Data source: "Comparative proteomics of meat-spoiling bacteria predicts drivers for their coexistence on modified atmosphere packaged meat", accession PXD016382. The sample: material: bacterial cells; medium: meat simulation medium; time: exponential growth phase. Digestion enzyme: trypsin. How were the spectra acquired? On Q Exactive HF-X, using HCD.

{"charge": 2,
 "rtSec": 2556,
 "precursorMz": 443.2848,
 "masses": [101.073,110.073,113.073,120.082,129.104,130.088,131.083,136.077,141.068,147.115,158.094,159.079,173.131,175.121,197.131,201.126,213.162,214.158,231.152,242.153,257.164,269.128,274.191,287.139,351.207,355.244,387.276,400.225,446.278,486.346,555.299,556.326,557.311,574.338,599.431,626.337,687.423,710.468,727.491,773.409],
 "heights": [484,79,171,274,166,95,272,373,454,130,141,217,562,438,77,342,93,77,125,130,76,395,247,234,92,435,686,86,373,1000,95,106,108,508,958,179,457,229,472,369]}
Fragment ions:
  101.073 immonium Q
  131.083 a2
  141.068 b2-H2O
  158.094 y1-NH3
  159.079 b2
  175.121 y1
  213.162 LV internal
  214.158 QL-CO internal
  242.153 QL internal
  257.164 y2-NH3
  269.128 b3-H2O
  274.191 y2
  287.139 b3
  387.276 y3
  400.225 b4
  486.346 y4
  599.431 y5
  710.468 y6-NH3
  727.491 y6
Rank 1: GTQLVLVR (confident, 99%)
Precursor mass error: +12.1 ppm
Matched intensity: 57%
Cleavages seen: 6 of 7
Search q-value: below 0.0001
From protein: 2,3-bisphosphoglycerate-dependent phosphoglycerate mutase (gpmA, A0AB35G0E4)
Residues: 2-9
Order not shown by the fragments: G1-T2